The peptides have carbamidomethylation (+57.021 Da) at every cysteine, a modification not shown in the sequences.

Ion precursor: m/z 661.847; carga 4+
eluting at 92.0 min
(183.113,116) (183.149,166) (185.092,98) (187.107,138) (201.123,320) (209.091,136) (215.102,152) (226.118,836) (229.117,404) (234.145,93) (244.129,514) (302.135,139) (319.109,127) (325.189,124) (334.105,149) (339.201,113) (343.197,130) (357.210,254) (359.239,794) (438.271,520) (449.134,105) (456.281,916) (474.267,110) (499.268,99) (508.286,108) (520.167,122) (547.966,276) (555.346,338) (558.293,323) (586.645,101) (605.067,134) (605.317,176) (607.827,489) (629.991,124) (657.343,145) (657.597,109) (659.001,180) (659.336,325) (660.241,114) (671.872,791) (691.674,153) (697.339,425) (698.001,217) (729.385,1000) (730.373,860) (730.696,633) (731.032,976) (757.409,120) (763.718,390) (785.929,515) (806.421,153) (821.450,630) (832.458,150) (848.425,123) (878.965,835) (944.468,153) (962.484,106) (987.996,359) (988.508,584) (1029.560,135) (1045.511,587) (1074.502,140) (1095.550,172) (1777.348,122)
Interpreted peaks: y3 at 359.239, y4 at 474.267, y9 2+ at 558.293, y10 2+ at 607.827, y11 2+ at 671.872, y12 2+ at 729.385, y13 2+ at 785.929, y14 2+ at 821.450, y14 3+ at 547.966, y16 2+ at 944.468, y16 3+ at 629.991, y17 2+ at 987.996, y17 3+ at 659.001, y18 2+ at 1045.511, y18 3+ at 697.339, y19 3+ at 730.373, b2 at 229.117, b3 at 357.210, b4 at 456.281, b5 at 555.346, b7 at 757.409, b10 at 1074.502, b16 2+ at 878.965, b3-H2O at 339.201, b4-H2O at 438.271, b15-NH3 2+ at 806.421, a2 at 201.123, parent-H2O 4+ at 657.343, parent-NH3 4+ at 657.597, int. VD-CO at 187.107, int. VD at 215.102, int. DK at 244.129, int. VDS at 302.135, int. DSM at 334.105, int. DKV at 343.197, int. DSMD at 449.134, y17 3+ iso1 at 659.336
Call: LDKVVDSMDALDKVVQEREDALR (prob. 99%)
Elemental formula: C111H190N32O40S | Theoretical neutral mass: 2643.3538 Da | Bonds covered: 15 of 22 | From protein: Large ribosomal subunit protein uL29m (MRPL47, Q9HD33) | Observed mass: 2643.359 Da | Stretches of unproven order: L1-D2, M8-D9, V15-Q16, E17-E19, A21-R23

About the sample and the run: Sample source (organism): Homo sapiens. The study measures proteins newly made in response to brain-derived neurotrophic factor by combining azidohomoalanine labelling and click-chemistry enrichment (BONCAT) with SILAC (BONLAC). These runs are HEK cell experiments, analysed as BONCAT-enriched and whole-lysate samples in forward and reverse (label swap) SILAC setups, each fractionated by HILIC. The sample: material: cultured cells; fraction: HILIC fraction 11. Peptides were generated by digestion with trypsin. Dissociation method: HCD.